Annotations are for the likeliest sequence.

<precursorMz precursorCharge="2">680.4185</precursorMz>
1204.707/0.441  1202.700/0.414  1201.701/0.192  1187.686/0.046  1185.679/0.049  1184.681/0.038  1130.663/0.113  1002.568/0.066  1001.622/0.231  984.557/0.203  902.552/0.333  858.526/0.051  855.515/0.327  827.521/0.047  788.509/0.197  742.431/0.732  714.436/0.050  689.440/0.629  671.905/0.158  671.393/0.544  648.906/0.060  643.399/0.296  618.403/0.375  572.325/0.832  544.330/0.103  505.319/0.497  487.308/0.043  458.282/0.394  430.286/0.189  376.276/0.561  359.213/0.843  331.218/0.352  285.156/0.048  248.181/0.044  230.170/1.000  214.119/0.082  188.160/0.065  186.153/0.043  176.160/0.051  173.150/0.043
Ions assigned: y(1) at 376.276 | y(2) at 505.319 | y(3) at 618.403 | y(4) at 689.440 | y(5) at 788.509 | y(6) at 902.552 | y(7) at 1001.622 | b(1) at 359.213 | b(2) at 458.282 | b(3) at 572.325 | b(4) at 671.393 | b(5) at 742.431 | b(6) at 855.515 | b(7) at 984.557 | y(2)-H2O at 487.308 | a(1) at 331.218 | a(2) at 430.286 | a(3) at 544.330 | a(4) at 643.399 | a(5) at 714.436 | a(6) at 827.521 | prec-NH3++ at 671.905 | VN internal at 214.119 | NVA internal at 285.156 | whole tag at 230.170
Interpretation: [TMT6plex]-EVNVAIEK[TMT6plex], probability 0.99
Modifications: a TMT 6/10/11-plex tag on the N-terminus and a TMT 6/10/11-plex tag on K8
Formula: C55[13C]8H108N12[15N]2O18
Error: +3.6 ppm
Explained intensity: 84%
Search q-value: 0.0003
Protein match: TBC1 domain family member 30 (blobby, A0A0B4LH08)
Location: 1450-1457
Organism: Drosophila melanogaster
Neutral mass: 1358.822 Da
Order taken from the database: none

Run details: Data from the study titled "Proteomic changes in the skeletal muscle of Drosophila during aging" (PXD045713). The sample originates from Drosophila melanogaster. Sample conditions: run type: fraction series; strain: w1118; material: thorax (skeletal muscle), male; mixed conditions: age 1 week and 8 weeks; fraction: 13. Proteolysis was carried out with trypsin. The fragmentation method was HCD, and the measurements were made on Orbitrap Fusion.